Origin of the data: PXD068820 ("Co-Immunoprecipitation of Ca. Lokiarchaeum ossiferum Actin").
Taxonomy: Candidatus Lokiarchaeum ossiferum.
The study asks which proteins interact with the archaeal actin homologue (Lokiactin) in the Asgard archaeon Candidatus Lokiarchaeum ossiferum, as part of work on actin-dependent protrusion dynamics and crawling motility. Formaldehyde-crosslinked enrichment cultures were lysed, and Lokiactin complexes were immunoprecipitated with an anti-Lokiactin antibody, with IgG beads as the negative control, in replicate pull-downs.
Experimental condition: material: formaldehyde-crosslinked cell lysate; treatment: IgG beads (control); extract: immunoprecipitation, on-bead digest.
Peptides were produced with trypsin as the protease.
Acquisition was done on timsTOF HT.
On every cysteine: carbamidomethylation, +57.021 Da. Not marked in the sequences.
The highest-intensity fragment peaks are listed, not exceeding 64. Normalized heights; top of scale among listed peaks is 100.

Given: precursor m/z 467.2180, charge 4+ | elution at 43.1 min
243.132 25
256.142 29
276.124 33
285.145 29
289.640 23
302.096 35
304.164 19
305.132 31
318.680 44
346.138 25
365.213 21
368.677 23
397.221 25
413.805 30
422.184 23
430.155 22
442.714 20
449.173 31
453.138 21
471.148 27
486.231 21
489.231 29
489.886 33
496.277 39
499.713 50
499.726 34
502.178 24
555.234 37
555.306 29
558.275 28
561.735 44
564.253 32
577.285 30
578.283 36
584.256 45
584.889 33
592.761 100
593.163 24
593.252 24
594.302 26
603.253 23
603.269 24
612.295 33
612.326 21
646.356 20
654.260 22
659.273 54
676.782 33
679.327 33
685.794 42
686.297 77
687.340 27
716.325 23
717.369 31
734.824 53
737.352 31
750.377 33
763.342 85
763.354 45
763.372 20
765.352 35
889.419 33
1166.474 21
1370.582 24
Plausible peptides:
1. GVEIPWGEDFGTHHER [0.99]
Modifications: none; Mass error: -3.4 ppm; Intensity explained: 28%; Cleavages seen: 9 of 15; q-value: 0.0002; Protein: Asparagine--tRNA ligase (NEF87_004514, A0ABY6I088); Taxon: Candidatus Lokiarchaeum; Precursor neutral mass: 1864.843 Da
Labelled peaks: {"304.164": "y2+", "578.283": "y4+", "289.640": "y4++", "679.327": "y5+", "368.677": "y6++", "499.726": "y8++", "564.253": "y9++", "592.761": "y10++", "1370.582": "y11+", "685.794": "y11++", "489.886": "y12+++", "496.277": "b5+", "555.234": "y9-H2O++", "1166.474": "y10-H2O+", "676.782": "y11-H2O++", "302.096": "internal-GED", "397.221": "internal-IPW"}